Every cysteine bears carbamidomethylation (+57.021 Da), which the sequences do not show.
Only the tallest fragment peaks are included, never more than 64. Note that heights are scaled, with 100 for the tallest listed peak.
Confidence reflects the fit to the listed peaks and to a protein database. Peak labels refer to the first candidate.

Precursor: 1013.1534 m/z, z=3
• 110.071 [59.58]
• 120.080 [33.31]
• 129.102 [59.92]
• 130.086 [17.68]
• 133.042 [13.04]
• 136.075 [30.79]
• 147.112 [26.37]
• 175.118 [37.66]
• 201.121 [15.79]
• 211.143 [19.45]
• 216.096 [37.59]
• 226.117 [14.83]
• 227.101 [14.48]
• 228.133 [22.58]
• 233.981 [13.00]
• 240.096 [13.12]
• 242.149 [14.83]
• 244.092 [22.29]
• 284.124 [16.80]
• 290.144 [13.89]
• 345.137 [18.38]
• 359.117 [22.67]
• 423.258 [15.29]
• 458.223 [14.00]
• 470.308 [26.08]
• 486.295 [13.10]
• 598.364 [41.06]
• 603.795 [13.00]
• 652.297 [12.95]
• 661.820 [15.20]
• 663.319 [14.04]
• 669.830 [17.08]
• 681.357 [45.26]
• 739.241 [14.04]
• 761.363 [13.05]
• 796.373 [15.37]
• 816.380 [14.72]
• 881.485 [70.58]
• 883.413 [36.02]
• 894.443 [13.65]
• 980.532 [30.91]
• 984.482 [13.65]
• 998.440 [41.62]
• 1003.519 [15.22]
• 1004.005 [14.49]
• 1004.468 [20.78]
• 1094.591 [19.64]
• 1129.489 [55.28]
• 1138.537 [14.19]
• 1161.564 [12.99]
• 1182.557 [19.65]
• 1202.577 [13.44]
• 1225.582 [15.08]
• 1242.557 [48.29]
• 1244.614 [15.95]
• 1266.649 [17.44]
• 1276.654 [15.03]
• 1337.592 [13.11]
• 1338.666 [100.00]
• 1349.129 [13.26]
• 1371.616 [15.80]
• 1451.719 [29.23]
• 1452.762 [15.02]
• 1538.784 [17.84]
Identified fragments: 129.10 -> y1-H2O, 130.09 -> y1-NH3, 136.08 -> imm(Y), 147.11 -> y1, 201.12 -> b2, 216.10 -> internal-SQ, 226.12 -> internal-QP, 244.09 -> internal-NE, 284.12 -> internal-PGE, 345.14 -> internal-SQE, 359.12 -> internal-NED, 423.26 -> y3, 458.22 -> internal-ISQE, 470.31 -> b4, 598.36 -> b5, 669.83 -> b12²⁺, 681.36 -> y6, 796.37 -> y7, 881.49 -> b8, 883.41 -> y8, 998.44 -> y9, 1094.59 -> b10, 1129.49 -> y10, 1242.56 -> y11, 1338.67 -> b12, 1371.62 -> y12, 1538.78 -> b14
Peptide matches:
#1 LSLRQPGEVNEDISQELMDSDSGNYLK	0.99
Monoisotopic mass: 3036.4346 Da | Bonds covered: 16 of 26 | Precursor neutral mass: 3036.438 Da

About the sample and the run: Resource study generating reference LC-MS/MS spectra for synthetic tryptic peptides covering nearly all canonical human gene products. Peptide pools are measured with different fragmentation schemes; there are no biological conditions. The sample: run type: standard. The fragments were produced by HCD. Source: synthetic peptides.